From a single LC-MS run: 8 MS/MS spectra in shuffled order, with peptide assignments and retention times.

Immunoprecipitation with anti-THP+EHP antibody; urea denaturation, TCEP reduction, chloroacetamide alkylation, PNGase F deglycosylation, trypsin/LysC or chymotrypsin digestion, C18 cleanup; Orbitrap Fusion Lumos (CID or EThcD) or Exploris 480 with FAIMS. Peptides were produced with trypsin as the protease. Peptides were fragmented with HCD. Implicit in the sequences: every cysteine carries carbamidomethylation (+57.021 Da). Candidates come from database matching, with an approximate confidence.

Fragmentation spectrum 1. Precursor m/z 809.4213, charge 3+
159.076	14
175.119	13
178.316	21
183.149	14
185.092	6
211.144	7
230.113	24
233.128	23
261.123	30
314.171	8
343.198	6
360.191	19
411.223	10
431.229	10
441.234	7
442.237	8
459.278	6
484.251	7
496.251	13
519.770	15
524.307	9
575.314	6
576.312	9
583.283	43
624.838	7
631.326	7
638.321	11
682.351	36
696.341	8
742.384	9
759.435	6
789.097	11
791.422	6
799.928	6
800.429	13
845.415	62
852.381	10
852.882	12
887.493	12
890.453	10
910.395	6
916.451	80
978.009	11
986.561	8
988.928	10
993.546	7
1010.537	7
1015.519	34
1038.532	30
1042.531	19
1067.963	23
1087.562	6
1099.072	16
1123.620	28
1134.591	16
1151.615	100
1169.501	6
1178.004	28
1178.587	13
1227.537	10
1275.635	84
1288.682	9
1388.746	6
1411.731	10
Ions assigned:
m/z 175.119: y1
m/z 496.251: y4
m/z 583.283: y5
m/z 682.351: y6
m/z 845.415: y7
m/z 916.451: y8
m/z 1015.519: y9
m/z 1178.587: y10
m/z 1275.635: y11
m/z 638.321: y11^2
m/z 978.009: y17^2
m/z 1042.531: y18^2
m/z 1099.072: y19^2
m/z 1134.591: y20^2
m/z 159.076: b2
m/z 230.113: b3
m/z 343.198: b4
m/z 742.384: b7
m/z 484.251: b9^2
m/z 1038.532: b10
m/z 519.770: b10^2
m/z 1151.615: b11
m/z 576.312: b11^2
m/z 624.838: b12^2
m/z 1411.731: b13
m/z 791.422: b15^2
m/z 1010.537: a10
m/z 1123.620: a11
m/z 183.149: LP-CO internal
m/z 211.144: LP internal
m/z 233.128: PY-CO internal
m/z 261.123: PY internal
m/z 314.171: ALE internal
m/z 360.191: PYV internal
m/z 431.229: PYVA internal
Best hit: SAALENRPQALPYVAYVSSAYR
Estimated probability: 99%
Other candidates: none
Elution time: 100.0 minutes

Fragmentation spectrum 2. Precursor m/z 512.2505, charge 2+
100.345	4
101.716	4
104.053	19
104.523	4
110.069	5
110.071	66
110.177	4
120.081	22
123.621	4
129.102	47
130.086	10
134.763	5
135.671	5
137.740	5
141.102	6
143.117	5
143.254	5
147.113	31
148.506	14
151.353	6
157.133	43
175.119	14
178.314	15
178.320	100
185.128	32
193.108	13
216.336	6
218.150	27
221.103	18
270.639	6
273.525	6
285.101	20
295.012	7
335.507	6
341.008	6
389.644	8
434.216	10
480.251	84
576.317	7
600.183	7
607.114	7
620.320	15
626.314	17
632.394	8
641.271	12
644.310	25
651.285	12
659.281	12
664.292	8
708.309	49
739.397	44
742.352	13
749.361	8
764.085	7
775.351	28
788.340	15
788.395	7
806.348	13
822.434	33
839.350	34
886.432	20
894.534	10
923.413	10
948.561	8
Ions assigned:
m/z 147.113: y1
m/z 218.150: y2
m/z 626.314: y6
m/z 739.397: y7
m/z 886.432: y8
m/z 285.101: b2
m/z 659.281: b6
m/z 806.348: b7
m/z 129.102: y1-H2O
m/z 130.086: y1-NH3
m/z 822.434: y8-CH4SO
m/z 221.103: b2-CH4SO
m/z 641.271: b6-H2O
m/z 742.352: b7-CH4SO
m/z 788.340: b7-H2O
m/z 480.251: parent-CH4SO^2
m/z 104.053: M immonium
m/z 110.071: H immonium
m/z 120.081: F immonium
Best hit: HM(+15.99)LSSSFAK
Estimated probability: 99%
Other candidates: none
Elution time: 11.3 minutes

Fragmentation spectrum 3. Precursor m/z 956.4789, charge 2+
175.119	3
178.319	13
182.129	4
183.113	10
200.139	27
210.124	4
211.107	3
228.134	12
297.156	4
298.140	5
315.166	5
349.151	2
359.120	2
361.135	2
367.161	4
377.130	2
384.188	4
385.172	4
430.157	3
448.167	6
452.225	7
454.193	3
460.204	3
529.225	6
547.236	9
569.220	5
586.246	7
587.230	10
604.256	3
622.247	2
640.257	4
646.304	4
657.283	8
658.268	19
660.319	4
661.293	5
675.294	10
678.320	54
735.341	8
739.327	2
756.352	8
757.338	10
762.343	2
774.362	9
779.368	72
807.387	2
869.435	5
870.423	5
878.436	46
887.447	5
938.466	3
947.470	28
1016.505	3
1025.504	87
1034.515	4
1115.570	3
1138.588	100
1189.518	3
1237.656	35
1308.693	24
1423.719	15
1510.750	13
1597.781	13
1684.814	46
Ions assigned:
m/z 175.119: y1
m/z 452.225: y3
m/z 678.320: y5
m/z 779.368: y6
m/z 878.436: y7
m/z 1025.504: y8
m/z 1138.588: y9
m/z 1237.656: y10
m/z 1308.693: y11
m/z 1423.719: y12
m/z 1510.750: y13
m/z 1597.781: y14
m/z 1684.814: y15
m/z 228.134: b2
m/z 315.166: b3
m/z 604.256: b6
m/z 675.294: b7
m/z 774.362: b8
m/z 887.447: b9
m/z 1034.515: b10
m/z 661.293: y5-NH3
m/z 762.343: y6-NH3
m/z 210.124: b2-H2O
m/z 211.107: b2-NH3
m/z 297.156: b3-H2O
m/z 298.140: b3-NH3
m/z 384.188: b4-H2O
m/z 385.172: b4-NH3
m/z 586.246: b6-H2O
m/z 587.230: b6-NH3
m/z 657.283: b7-H2O
m/z 658.268: b7-NH3
m/z 756.352: b8-H2O
m/z 757.338: b8-NH3
m/z 869.435: b9-H2O
m/z 870.423: b9-NH3
m/z 1016.505: b10-H2O
m/z 1115.570: b11-H2O
m/z 200.139: a2
m/z 947.470: parent-H2O^2
m/z 361.135: SSDA internal
m/z 377.130: SSSD internal
Best hit: QVSSSDAVLFVTPEYNR
Estimated probability: 99%
Other candidates: none
Elution time: 96.2 minutes

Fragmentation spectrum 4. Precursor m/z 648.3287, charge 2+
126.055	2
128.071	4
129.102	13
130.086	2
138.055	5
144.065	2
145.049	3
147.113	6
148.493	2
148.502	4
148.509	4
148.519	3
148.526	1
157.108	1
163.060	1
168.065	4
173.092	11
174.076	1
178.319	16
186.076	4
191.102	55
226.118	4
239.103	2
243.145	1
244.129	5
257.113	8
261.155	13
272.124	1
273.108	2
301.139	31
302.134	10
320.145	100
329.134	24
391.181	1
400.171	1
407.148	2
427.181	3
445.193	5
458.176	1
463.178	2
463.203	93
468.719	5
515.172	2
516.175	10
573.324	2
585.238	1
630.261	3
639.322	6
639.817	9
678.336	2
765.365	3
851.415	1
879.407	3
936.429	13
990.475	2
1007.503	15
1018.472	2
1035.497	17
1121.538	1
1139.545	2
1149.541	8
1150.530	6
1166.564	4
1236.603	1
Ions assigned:
m/z 147.113: y1
m/z 261.155: y2
m/z 1139.545: y10
m/z 678.336: b5
m/z 765.365: b6
m/z 879.407: b7
m/z 936.429: b8
m/z 468.719: b8^2
m/z 1035.497: b9
m/z 1149.541: b10
m/z 129.102: y1-H2O
m/z 130.086: y1-NH3
m/z 243.145: y2-H2O
m/z 244.129: y2-NH3
m/z 1121.538: y10-H2O
m/z 1018.472: b9-NH3
m/z 851.415: a7
m/z 1007.503: a9
m/z 639.322: parent-H2O^2
m/z 639.817: parent-NH3^2
Best hit: RPFNYSNGVNK
Estimated probability: 99%
Other candidates: none
Elution time: 14.9 minutes

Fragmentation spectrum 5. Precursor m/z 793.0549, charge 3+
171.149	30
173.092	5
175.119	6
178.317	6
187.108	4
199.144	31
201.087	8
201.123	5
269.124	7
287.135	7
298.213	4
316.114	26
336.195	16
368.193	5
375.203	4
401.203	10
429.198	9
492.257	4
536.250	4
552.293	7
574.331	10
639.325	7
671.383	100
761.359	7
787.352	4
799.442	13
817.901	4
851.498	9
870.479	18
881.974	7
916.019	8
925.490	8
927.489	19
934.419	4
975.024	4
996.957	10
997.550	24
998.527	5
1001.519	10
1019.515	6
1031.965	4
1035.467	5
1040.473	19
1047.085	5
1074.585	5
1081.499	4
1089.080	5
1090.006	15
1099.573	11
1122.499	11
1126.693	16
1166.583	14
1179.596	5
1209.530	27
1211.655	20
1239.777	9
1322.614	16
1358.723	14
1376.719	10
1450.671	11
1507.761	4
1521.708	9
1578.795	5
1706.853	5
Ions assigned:
m/z 175.119: y1
m/z 536.250: y4
m/z 787.352: y6
m/z 934.419: y7
m/z 1035.467: y8
m/z 1122.499: y9
m/z 1209.530: y10
m/z 1322.614: y11
m/z 1450.671: y12
m/z 1521.708: y13
m/z 761.359: y13^2
m/z 817.901: y14^2
m/z 996.957: y18^2
m/z 1040.473: y19^2
m/z 1090.006: y20^2
m/z 199.144: b2
m/z 298.213: b3
m/z 287.135: y2-NH3
m/z 1031.965: y19-NH3^2
m/z 1081.499: y20-NH3^2
m/z 171.149: a2
Best hit: VVVSGGDELAQLSSTFNHMTER
Estimated probability: 99%
Other candidates: none
Probable co-eluting peptide: AEDIVSPGHIFPLMAQPGGTLAR (3+), giving b2 201.087, b3 316.114, b4 429.198, y6 574.331, y7 671.383, y8 799.442, y9 870.479, y10 1001.519, b10 1019.515, b11 1166.583, y12 1211.655, y13 1358.723, b13 1376.719, b14 1507.761, b15 1578.795, b16 1706.853
Elution time: 121.7 minutes

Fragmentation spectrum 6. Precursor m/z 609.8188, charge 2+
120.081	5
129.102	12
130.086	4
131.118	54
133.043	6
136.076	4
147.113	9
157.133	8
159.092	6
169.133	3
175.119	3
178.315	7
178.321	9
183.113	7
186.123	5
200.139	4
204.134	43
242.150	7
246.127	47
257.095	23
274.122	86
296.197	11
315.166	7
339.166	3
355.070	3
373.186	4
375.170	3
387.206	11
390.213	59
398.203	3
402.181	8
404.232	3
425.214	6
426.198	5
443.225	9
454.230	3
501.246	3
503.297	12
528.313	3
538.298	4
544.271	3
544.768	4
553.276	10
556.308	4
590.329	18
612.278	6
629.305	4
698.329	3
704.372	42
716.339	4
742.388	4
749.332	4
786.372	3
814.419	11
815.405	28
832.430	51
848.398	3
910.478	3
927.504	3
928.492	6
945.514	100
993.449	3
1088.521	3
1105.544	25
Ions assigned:
m/z 147.113: y1
m/z 204.134: y2
m/z 390.213: y3
m/z 503.297: y4
m/z 590.329: y5
m/z 704.372: y6
m/z 832.430: y7
m/z 945.514: y8
m/z 1105.544: y9
m/z 553.276: y9^2
m/z 274.122: b2
m/z 387.206: b3
m/z 629.305: b5
m/z 716.339: b6
m/z 129.102: y1-H2O
m/z 130.086: y1-NH3
m/z 186.123: y2-H2O
m/z 373.186: y3-NH3
m/z 814.419: y7-H2O
m/z 815.405: y7-NH3
m/z 927.504: y8-H2O
m/z 928.492: y8-NH3
m/z 1088.521: y9-NH3
m/z 544.271: y9-H2O^2
m/z 544.768: y9-NH3^2
m/z 612.278: b5-NH3
m/z 698.329: b6-H2O
m/z 246.127: a2
m/z 242.150: LQ internal
m/z 315.166: NSL internal
m/z 402.181: CLQ internal
m/z 443.225: LQNS internal
m/z 501.246: NSLW internal
m/z 133.043: C(cam) immonium
m/z 159.092: W immonium
Best hit: LCLQNSLWGK
Estimated probability: 99%
Other candidates: none
Elution time: 78.5 minutes

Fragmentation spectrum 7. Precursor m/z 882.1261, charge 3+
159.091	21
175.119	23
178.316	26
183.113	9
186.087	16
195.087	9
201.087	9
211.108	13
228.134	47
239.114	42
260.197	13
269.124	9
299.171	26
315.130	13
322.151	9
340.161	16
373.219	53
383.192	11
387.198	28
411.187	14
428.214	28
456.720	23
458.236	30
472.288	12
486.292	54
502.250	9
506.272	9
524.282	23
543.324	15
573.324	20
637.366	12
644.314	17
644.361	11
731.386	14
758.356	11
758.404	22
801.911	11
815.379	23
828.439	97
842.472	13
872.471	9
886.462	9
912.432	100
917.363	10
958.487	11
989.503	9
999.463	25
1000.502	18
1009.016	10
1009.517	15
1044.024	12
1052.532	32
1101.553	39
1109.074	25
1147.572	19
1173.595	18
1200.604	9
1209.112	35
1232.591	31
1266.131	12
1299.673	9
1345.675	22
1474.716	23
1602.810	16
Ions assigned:
m/z 260.197: y2
m/z 486.292: y4
m/z 573.324: y5
m/z 644.361: y6
m/z 758.404: y7
m/z 886.462: y8
m/z 1000.502: y9
m/z 1101.553: y10
m/z 1232.591: y11
m/z 1345.675: y12
m/z 1474.716: y13
m/z 1602.810: y14
m/z 801.911: y14^2
m/z 958.487: y17^2
m/z 1009.016: y18^2
m/z 1052.532: y19^2
m/z 1109.074: y20^2
m/z 1173.595: y21^2
m/z 1209.112: y22^2
m/z 1266.131: y23^2
m/z 228.134: b2
m/z 299.171: b3
m/z 428.214: b4
m/z 1299.673: b12
m/z 1044.024: y19-NH3^2
m/z 1200.604: y22-NH3^2
m/z 211.108: b2-NH3
m/z 411.187: b4-NH3
m/z 912.432: b9-NH3
m/z 186.087: NA internal
m/z 201.087: AE internal
m/z 315.130: NAE internal
m/z 1009.517: y18^2 iso1
Best hit: INAELSTAEIKELMTNQNASPELK
Estimated probability: 99%
Other candidates: none
Elution time: 113.5 minutes

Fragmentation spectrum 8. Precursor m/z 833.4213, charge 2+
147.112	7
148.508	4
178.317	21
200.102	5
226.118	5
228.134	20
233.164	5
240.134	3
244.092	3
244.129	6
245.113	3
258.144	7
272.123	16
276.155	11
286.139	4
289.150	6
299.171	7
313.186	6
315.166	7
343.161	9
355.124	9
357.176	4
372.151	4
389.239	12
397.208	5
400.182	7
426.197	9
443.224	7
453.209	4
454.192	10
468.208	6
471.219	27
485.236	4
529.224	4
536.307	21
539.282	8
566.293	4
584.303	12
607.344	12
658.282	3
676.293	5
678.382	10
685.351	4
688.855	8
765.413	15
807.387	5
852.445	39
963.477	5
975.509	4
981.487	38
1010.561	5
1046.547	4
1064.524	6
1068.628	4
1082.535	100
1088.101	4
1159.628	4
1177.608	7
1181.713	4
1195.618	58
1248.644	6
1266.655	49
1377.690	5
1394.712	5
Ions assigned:
m/z 147.112: y1
m/z 276.155: y2
m/z 389.239: y3
m/z 536.307: y4
m/z 607.344: y5
m/z 678.382: y6
m/z 765.413: y7
m/z 852.445: y8
m/z 981.487: y9
m/z 1082.535: y10
m/z 1195.618: y11
m/z 1266.655: y12
m/z 1394.712: y13
m/z 272.123: b3
m/z 400.182: b4
m/z 471.219: b5
m/z 584.303: b6
m/z 685.351: b7
m/z 258.144: y2-H2O
m/z 963.477: y9-H2O
m/z 1064.524: y10-H2O
m/z 1177.608: y11-H2O
m/z 1248.644: y12-H2O
m/z 1377.690: y13-NH3
m/z 688.855: y13-H2O^2
m/z 453.209: b5-H2O
m/z 454.192: b5-NH3
m/z 566.293: b6-H2O
m/z 244.129: a3
m/z 443.224: a5
m/z 200.102: QA internal
m/z 228.134: VQ internal
m/z 299.171: VQA internal
m/z 313.186: QAL internal
m/z 343.161: DVQ internal
Best hit: GDVQALTESSAAFIEK
Estimated probability: 99%
Other candidates: none
Elution time: 93.4 minutes